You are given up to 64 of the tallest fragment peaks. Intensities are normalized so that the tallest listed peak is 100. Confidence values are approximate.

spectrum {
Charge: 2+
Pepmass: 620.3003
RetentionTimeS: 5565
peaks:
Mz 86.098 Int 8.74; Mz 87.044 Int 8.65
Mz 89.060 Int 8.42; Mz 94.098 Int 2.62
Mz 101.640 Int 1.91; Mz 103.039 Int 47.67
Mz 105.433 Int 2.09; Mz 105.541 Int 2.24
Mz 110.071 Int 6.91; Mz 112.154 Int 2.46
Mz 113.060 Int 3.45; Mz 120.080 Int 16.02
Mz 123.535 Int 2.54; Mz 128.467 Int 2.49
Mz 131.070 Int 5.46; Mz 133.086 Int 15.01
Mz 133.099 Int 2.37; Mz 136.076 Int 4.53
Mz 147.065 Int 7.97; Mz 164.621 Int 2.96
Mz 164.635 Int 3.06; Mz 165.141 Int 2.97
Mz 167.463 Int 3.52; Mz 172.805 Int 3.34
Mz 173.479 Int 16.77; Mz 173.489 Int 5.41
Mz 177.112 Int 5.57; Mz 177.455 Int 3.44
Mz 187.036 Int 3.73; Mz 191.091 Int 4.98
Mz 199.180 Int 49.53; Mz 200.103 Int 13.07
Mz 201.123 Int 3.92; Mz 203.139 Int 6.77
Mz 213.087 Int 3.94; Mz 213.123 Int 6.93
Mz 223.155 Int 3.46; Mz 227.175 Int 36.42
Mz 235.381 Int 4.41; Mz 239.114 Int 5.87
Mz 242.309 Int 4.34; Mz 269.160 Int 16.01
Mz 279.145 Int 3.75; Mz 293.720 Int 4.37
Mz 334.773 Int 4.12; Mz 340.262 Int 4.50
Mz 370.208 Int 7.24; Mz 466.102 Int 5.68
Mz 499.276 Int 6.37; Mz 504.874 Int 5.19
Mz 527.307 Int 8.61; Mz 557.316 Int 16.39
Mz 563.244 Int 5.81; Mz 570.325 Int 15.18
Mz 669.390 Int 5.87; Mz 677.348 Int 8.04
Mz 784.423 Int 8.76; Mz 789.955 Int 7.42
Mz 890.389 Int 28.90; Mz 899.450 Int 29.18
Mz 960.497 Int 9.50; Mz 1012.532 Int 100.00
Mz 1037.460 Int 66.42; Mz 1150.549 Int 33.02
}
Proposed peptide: AQFTDPTEFLA (secure)
PTMs: none; Chemical formula: C57H82N12O19; Mass error: +3.3 ppm; Explained intensity: 25%; Cleavages seen: 5 of 10; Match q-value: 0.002; Stretches of unproven order: A1-Q2, F3-D5, P6-E8
Explained peaks: 86.098: imm(L/I), 120.080: imm(F), 200.103: b2, 203.139: y2, 563.244: b5, 677.348: y6, 890.389: b8, 1037.460: b9, 1150.549: b10
Another precursor seems to contribute: LILDDVSLTHL, 2+, precursor 619.85. Ions: 227.175: b2, 269.160: y2, 340.262: b3, 370.208: y3, 570.325: y5, 669.390: y6, 784.423: y7, 899.450: y8, 1012.532: y9

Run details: The biological source of the sample is Homo sapiens. Sample conditions: run type: fraction series; strain: SK-N-MC expressing HLA-A*02:01; material: cells; health: Ewing sarcoma; treatment: untreated; extract: HLA class I peptides (bb7.2 immunoprecipitation); fraction: 6. Peptides analyzed as is, no protease digest. Instrument: Orbitrap Fusion.